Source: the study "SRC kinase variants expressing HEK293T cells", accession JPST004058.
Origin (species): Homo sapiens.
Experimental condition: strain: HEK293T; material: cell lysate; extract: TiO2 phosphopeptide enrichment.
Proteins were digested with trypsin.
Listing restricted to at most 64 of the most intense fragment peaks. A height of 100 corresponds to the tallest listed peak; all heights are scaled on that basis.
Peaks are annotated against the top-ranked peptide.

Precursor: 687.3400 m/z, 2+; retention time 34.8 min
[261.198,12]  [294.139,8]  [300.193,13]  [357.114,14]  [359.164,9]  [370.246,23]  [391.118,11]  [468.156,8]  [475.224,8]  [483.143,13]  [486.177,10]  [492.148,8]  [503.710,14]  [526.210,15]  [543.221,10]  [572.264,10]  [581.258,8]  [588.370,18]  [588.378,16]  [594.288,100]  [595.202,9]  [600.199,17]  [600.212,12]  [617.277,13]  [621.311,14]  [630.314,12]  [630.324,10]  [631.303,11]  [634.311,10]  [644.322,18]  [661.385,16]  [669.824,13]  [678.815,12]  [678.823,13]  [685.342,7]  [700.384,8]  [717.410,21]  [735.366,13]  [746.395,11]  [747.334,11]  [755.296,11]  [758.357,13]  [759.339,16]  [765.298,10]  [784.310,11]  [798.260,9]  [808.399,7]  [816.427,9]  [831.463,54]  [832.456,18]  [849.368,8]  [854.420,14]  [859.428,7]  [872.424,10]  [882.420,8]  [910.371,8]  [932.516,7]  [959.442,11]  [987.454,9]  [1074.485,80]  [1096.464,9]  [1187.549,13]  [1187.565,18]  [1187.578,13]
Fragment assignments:
y9²⁺ 594.288
y8 1074.485
y7 831.463
y3-H2O 370.246
y6 717.410
y5 588.370
y9 1187.565
parent-NH3²⁺ 678.823
b3 300.193
b4 543.221
b9-H2O 1096.464
y6-NH3 700.384
Ranking: {"SVLY(ph)NESLQLK": "confident"}
Formula: C58H97N14O22P; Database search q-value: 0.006; Organism: Homo sapiens; Measured neutral mass: 1372.665 Da